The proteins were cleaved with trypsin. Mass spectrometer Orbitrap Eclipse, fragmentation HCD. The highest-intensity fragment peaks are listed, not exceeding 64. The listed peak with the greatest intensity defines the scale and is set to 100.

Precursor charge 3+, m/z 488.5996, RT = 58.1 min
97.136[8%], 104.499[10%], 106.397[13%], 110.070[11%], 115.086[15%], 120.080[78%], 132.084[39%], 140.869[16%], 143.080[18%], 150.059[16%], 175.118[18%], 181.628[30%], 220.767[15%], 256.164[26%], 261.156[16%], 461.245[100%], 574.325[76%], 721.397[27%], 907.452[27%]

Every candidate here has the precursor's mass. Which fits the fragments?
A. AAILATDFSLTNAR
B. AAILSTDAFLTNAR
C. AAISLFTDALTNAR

AAILSTDAFLTNAR, listed as B. For the b and y ions, the match counts are 5 for A, 7 for B and 5 for C.

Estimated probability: 0.99
What each peak is:
y4	461.245
immonium F	120.080
y5	574.325
y6	721.397
y8	907.452
b3	256.164
y1	175.118
b2	143.080
a2	115.086